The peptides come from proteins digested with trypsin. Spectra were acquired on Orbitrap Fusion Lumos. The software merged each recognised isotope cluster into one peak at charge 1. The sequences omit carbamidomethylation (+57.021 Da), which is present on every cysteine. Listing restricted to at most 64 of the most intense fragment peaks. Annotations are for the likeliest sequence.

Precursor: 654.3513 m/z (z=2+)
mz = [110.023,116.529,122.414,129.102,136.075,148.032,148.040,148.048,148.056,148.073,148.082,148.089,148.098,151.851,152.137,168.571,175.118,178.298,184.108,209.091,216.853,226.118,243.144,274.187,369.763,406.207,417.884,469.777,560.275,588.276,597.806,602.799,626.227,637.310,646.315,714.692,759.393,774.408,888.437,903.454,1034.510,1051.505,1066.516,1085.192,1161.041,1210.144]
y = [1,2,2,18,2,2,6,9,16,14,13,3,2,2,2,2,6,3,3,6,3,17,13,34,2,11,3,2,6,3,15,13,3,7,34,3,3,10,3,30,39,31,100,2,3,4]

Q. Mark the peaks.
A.
175.118 y1
274.187 y2
759.393 y6
888.437 y7
1051.505 y8
1034.510 b8
136.075 Y immonium

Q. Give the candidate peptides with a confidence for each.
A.
* KKYEQEIDVR: 99%

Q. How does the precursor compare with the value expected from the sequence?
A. Calculated m/z 654.3513 implies an error of -0.1 ppm.

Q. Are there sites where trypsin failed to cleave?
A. 2 in total, after K1 and K2.

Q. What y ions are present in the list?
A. y1, y2, y6, y7 and y8.